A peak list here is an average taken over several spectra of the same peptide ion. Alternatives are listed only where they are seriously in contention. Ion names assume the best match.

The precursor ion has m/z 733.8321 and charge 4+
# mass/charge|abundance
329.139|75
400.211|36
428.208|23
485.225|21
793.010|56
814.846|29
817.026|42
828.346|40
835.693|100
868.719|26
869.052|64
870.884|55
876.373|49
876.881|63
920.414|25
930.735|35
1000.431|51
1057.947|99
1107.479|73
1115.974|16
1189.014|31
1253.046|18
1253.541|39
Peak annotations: 329.139 b4, 400.211 a5, 428.208 b5, 485.225 b6, 793.010 y20(3+), 828.346 y8, 835.693 y22(3+), 868.719 y23(3+), 869.052 y23(3+) 13C, 870.884 y15(2+), 920.414 y16(2+), 930.735 y25(3+), 1000.431 y17(2+), 1057.947 y18(2+), 1107.479 y19(2+), 1189.014 y20(2+), 1253.046 y22(2+), 1253.541 y22(2+) 13C
Proposed peptides:
#1 AAGEVGAYVDC[Carbamidomethyl]VLTTHHHWDHAGGN[Deamidated]EK | highly likely
Formula: C126H182N38O42S; Monoisotopic mass: 2931.2995 Da

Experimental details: Biological source: Zea mays. The fragments were produced by CID.